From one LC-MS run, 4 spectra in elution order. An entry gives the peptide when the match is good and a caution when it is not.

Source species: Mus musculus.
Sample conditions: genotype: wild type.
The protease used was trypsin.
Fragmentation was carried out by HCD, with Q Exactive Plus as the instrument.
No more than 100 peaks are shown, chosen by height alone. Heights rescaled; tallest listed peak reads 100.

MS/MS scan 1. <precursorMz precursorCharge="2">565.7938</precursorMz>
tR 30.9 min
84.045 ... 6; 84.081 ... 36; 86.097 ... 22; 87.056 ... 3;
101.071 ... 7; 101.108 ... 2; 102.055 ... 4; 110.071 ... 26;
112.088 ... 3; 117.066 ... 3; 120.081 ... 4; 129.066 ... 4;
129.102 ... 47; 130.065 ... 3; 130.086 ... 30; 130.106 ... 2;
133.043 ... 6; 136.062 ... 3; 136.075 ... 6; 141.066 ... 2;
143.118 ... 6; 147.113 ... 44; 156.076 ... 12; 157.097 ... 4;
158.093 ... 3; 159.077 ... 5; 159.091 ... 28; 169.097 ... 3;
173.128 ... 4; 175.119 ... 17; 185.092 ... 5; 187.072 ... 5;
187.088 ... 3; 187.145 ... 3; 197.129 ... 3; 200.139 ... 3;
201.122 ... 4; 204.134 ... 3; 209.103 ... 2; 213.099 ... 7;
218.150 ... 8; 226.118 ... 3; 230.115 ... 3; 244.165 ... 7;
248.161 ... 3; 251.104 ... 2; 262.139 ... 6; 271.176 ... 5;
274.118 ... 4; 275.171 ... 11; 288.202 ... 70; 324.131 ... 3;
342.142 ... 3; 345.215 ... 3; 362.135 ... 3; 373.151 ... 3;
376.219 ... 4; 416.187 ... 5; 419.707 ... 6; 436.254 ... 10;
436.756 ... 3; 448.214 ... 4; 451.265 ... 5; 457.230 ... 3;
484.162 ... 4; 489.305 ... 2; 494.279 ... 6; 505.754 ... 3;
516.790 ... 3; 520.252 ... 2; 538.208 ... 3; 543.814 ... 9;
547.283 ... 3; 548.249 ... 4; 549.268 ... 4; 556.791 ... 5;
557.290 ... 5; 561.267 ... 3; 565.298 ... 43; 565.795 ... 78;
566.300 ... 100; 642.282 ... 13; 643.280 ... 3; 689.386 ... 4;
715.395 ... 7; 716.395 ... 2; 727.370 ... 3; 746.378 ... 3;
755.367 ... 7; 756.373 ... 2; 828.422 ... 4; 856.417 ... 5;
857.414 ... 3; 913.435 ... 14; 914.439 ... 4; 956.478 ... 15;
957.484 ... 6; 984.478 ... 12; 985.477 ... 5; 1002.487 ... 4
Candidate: (+57.02)-SDRPELTGAK
Chance of being right: 60%
Close rivals: SD(+57.02)RPELTGAK, probability 15%
The fragments leave the site open.
Labelled peaks for the first candidate: 84.045 [imm. E-H2O], 84.081 [imm. K-NH3], 86.097 [imm. L/I], 101.108 [imm. K], 102.055 [imm. E], 112.088 [imm. R-NH3], 117.066 [a1], 129.102 [y1-H2O], 130.086 [y1-NH3], 130.106 [y1-H2O+i], 147.113 [y1], 200.139 [y2-H2O], 201.122 [y2-NH3], 218.150 [y2], 230.115 [internal TGA], 275.171 [y3], 376.219 [y4], 416.187 [b3], 419.707 [b7-H2O^2], 436.254 [y8^2], 436.756 [y8^2+i], 448.214 [b8-H2O^2], 489.305 [y5], 556.791 [precursor-H2O^2], 557.290 [precursor-H2O^2+i], 565.795 [precursor^2], 566.300 [precursor^2+i], 642.282 [b5], 643.280 [b5+i], 715.395 [y7], 716.395 [y7+i], 727.370 [a6], 755.367 [b6], 756.373 [b6+i], 828.422 [a7], 856.417 [b7], 857.414 [b7+i], 913.435 [b8], 914.439 [b8+i], 956.478 [a9], 957.484 [a9+i], 984.478 [b9], 985.477 [b9+i]

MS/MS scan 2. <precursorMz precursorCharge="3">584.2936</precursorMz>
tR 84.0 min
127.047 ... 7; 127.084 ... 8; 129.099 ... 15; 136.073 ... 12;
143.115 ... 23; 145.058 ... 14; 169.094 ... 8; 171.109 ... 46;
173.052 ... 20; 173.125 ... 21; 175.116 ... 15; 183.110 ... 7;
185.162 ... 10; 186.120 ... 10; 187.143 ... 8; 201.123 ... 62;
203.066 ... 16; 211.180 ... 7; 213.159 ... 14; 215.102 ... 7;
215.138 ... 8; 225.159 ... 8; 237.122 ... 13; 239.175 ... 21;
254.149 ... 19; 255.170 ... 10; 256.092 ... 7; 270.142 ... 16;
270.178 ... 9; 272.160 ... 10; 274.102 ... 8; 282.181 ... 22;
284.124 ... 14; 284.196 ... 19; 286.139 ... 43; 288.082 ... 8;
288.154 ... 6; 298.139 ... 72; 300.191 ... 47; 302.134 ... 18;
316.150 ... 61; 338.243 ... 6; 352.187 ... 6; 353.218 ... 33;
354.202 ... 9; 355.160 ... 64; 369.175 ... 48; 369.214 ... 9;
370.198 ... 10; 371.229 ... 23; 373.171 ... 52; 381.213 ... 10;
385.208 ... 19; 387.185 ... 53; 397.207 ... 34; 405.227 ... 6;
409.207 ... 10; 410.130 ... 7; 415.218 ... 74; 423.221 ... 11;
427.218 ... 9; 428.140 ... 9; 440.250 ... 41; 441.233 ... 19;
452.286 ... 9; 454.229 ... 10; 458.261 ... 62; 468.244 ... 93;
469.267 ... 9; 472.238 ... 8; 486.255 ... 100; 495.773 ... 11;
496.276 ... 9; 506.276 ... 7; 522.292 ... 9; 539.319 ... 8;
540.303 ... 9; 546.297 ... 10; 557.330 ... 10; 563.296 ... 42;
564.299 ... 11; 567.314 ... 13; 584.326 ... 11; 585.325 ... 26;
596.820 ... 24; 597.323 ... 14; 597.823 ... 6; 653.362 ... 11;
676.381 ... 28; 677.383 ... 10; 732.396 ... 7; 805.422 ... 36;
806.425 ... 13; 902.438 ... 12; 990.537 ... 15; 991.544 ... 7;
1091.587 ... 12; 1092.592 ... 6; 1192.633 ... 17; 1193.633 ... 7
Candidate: DGDGTITTK(+57.02)ELGTVMR
Chance of being right: 40%
Labelled peaks: 288.082 [b3], 405.227 [y3], 428.140 [b5-H2O], 495.773 [y8^2], 496.276 [y8^2+i], 506.276 [y4], 546.297 [y9^2], 563.296 [y5], 564.299 [y5+i], 596.820 [y10^2], 597.323 [y10^2+i], 597.823 [y10^2+2i], 653.362 [y11^2], 676.381 [y6], 677.383 [y6+i], 732.396 [y13^2], 805.422 [y7], 806.425 [y7+i], 990.537 [y8], 991.544 [y8+i], 1091.587 [y9], 1092.592 [y9+i], 1192.633 [y10], 1193.633 [y10+i]

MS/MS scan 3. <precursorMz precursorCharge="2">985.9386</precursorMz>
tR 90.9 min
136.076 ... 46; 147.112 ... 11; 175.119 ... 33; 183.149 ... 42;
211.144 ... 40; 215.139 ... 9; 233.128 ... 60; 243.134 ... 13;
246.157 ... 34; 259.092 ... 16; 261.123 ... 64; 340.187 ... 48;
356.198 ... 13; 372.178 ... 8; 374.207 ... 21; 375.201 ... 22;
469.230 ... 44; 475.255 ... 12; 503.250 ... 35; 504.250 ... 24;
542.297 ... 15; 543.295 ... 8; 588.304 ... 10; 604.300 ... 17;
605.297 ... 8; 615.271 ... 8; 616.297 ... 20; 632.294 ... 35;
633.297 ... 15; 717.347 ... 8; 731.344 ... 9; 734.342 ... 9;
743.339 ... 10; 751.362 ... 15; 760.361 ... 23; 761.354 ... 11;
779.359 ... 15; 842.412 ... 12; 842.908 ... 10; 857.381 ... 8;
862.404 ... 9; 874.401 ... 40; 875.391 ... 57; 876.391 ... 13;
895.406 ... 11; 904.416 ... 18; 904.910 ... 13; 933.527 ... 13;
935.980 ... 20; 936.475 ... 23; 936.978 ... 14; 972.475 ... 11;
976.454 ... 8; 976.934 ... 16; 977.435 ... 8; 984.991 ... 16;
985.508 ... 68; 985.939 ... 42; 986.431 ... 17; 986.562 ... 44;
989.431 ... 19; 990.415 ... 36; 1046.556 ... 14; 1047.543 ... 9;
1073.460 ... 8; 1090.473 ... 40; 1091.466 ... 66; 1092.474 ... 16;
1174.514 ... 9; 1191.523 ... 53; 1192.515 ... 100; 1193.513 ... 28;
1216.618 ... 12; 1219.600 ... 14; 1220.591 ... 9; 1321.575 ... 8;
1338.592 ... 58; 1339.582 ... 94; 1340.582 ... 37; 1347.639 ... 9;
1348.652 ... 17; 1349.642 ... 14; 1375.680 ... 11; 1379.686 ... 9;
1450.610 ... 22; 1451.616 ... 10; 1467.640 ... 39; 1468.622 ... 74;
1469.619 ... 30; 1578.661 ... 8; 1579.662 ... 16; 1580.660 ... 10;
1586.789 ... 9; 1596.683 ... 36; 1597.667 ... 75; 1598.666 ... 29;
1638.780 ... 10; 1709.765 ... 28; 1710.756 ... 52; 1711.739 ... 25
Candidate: YPLEEFTTDN(+0.98)QQEEAR
Chance of being right: 60%
Close rivals: YPLEEFTTDNQQEEAR with an M+1 precursor, probability 35%
The 1 Da shift has two readings: isotope or deamidation.
Labelled peaks for the first candidate: 136.076 [imm. Y], 175.119 [y1], 183.149 [internal PL-CO], 211.144 [internal PL], 215.139 [internal LE-CO], 233.128 [a2], 243.134 [internal LE], 246.157 [y2], 259.092 [internal EE], 261.123 [b2], 340.187 [internal PLE], 356.198 [b3-H2O], 372.178 [internal LEE], 374.207 [b3], 375.201 [y3], 469.230 [internal PLEE], 475.255 [a4], 503.250 [b4], 504.250 [b4+i], 604.300 [a5], 615.271 [y5-NH3], 616.297 [internal PLEEF], 632.294 [b5], 633.297 [b5+i], 717.347 [internal PLEEFT], 743.339 [y6-NH3], 760.361 [y6], 761.354 [b6-H2O], 779.359 [b6], 857.381 [y7-H2O], 862.404 [b7-H2O], 875.391 [y7], 876.391 [y7+i], 895.406 [y15-H2O^2], 904.416 [y15^2], 904.910 [y15^2+i], 976.934 [precursor-H2O^2], 977.435 [precursor-H2O^2+i], 985.939 [precursor^2], 990.415 [y8], 1073.460 [y9-H2O], 1091.466 [y9], 1092.474 [y9+i], 1174.514 [y10-H2O], 1192.515 [y10], 1193.513 [y10+i], 1321.575 [b11-H2O], 1339.582 [b11], 1340.582 [b11+i], 1450.610 [b12-NH3], 1451.616 [b12-NH3+i], 1467.640 [b12], 1468.622 [y12], 1469.619 [y12+i], 1578.661 [b13-H2O], 1579.662 [b13-NH3], 1580.660 [b13-NH3+i], 1596.683 [b13], 1597.667 [y13], 1598.666 [y13+i], 1710.756 [y14]

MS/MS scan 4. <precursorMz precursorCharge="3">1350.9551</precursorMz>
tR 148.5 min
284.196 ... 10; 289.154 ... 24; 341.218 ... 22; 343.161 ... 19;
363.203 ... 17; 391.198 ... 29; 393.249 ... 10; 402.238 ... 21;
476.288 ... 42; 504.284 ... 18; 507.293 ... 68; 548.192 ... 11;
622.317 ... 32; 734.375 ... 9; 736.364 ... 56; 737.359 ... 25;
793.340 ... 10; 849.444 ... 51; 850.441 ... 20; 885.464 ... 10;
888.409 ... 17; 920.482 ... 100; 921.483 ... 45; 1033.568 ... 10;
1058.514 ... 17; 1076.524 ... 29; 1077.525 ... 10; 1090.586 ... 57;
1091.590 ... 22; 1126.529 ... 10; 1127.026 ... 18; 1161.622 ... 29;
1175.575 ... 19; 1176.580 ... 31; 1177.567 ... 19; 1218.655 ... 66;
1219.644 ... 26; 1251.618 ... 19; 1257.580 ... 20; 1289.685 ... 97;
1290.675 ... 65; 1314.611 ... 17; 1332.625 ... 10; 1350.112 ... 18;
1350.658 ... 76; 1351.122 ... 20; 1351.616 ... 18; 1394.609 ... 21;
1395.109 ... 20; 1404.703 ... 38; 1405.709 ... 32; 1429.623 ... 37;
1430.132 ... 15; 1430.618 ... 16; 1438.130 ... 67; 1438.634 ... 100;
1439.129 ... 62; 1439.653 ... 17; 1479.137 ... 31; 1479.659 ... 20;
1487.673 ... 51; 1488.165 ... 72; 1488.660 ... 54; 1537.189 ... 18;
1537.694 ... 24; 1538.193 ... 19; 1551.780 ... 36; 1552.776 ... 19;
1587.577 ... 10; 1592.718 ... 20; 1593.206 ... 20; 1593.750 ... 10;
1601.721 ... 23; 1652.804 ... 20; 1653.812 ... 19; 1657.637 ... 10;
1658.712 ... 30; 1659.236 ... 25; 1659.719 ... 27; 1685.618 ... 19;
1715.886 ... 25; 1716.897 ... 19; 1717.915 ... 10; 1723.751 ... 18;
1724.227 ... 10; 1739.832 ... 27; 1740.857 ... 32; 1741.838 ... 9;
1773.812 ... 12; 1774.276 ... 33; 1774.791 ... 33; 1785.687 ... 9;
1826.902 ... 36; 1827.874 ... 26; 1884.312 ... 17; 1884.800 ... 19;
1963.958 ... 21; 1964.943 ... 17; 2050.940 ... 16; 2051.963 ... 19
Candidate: GILGYTEDQVVSC(+57.02)DFNSNSHSSTFDAGAGIALNDNFVK with an M+1 precursor
Chance of being right: 45%
Close rivals: GILGYTEDQ(+0.98)VVSC(+57.02)DFNSNSHSSTFDAGAGIALNDNFVK, probability 10%
The 1 Da shift has two readings: isotope or deamidation.
Labelled peaks for the first candidate: 284.196 [b3], 341.218 [b4], 343.161 [internal DQV], 393.249 [y3], 476.288 [a5], 504.284 [b5], 507.293 [y4], 622.317 [y5], 734.375 [b7], 736.364 [y6], 849.444 [y7], 850.441 [y7+i], 920.482 [y8], 921.483 [y8+i], 1033.568 [y9], 1058.514 [b10-H2O], 1076.524 [b10], 1077.525 [b10+i], 1090.586 [y10], 1091.590 [y10+i], 1126.529 [y22^2], 1127.026 [y22^2+i], 1161.622 [y11], 1175.575 [b11], 1176.580 [b11+i], 1218.655 [y12], 1289.685 [y13], 1314.611 [y25^2], 1394.609 [y26^2], 1395.109 [y26^2+i], 1404.703 [y14], 1405.709 [y14+i], 1429.623 [y27-NH3^2], 1430.132 [y27-NH3^2+i], 1438.130 [y27^2], 1438.634 [y27^2+i], 1439.129 [y27^2+2i], 1479.137 [y28-NH3^2], 1487.673 [y28^2], 1488.165 [y28^2+i], 1488.660 [y28^2+2i], 1537.189 [y29^2], 1537.694 [y29^2+i], 1538.193 [y29^2+2i], 1551.780 [y15], 1552.776 [y15+i], 1592.718 [b31-NH3^2], 1593.206 [b31-NH3^2+i], 1652.804 [y16], 1653.812 [y16+i], 1658.712 [y31^2], 1739.832 [y17], 1773.812 [y33^2], 1826.902 [y18], 1963.958 [y19], 2050.940 [y20]